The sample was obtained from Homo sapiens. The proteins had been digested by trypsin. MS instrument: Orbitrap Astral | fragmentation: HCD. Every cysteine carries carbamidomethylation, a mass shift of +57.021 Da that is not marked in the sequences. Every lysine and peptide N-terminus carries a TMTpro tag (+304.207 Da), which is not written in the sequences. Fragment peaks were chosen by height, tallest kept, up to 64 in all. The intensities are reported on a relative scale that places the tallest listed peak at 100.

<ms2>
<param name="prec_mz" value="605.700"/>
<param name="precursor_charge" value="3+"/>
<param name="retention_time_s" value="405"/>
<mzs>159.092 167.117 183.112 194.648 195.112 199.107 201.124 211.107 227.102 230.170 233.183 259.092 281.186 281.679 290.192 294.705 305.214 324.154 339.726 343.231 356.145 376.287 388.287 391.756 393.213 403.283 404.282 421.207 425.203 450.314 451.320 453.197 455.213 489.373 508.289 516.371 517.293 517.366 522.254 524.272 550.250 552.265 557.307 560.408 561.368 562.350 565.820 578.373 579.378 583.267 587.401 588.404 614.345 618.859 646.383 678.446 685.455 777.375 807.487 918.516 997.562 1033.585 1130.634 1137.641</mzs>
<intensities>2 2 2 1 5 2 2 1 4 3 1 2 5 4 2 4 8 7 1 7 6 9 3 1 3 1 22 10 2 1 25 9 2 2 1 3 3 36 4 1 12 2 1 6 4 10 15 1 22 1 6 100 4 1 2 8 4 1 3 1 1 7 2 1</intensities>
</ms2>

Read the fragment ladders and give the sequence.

Given a precursor m/z of 605.700 and a charge of 3+, the neutral mass equals 1814.078 Da.

y ions, from the C-terminus, starting at water plus a proton (19.018):
y1 451.320: +432.302 = K(+304.21)
y2 579.378: +128.058 = Q
y3 678.446: +99.068 = V
y4 807.487: +129.041 = E
y6 1033.585: +226.098 = a gap consistent with E + P
y7 1130.634: +97.049 = P
Between the last y ion and the whole peptide (MH+): 684.45 = residues not identified by this step

b series (read from the N-terminus; start 1.007, a proton):
b1 404.282: +403.275 = V with the terminal +304.21
b2 517.366: +113.084 = L/I
b3 588.404: +71.038 = A
b4 685.455: +97.051 = P
b 1137.641: +452.186 = residues not identified by this step
Remainder from the last b ion to MH+ minus water: 659.43 = residues not identified by this step

Partial sequence: VLAPP(226.098 Da)EVQK. L is written for L/I.

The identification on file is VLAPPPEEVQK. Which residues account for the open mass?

226.098 = PE (calculated 226.095)
Total: 1814.080 Da calculated, 1814.078 Da from the precursor.

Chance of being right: 0.99
Interpreted peaks: b3 at 588.404, b2 at 517.366, y1 at 451.320, y2 at 579.378, b1 at 404.282, y7²⁺ at 565.820, internal-PPPEE at 550.250, internal-PPPE at 421.207, y2-NH3 at 562.350, internal-PPEE at 453.197, a1 at 376.287, y3 at 678.446, intact tag at 305.214, y6 at 1033.585, internal-PPE at 324.154, internal-PEE at 356.145, a3 at 560.408, internal-PP at 195.112, internal-PE at 227.102, b4 at 685.455, y8²⁺ at 614.345, y2-H2O at 561.368, y2-NH3²⁺ at 281.679, y4 at 807.487, y6²⁺ at 517.293, internal-PP-CO at 167.117, y7 at 1130.634, internal-PEEV at 455.213, internal-PPEEV at 552.265, y2²⁺ at 290.192, a2 at 489.373, internal-EE at 259.092, internal-PE-CO at 199.107, y7-NH3²⁺ at 557.307, y3²⁺ at 339.726, b8 at 1137.641, internal-PEEVQ at 583.267, y6-H2O²⁺ at 508.289, y5-H2O at 918.516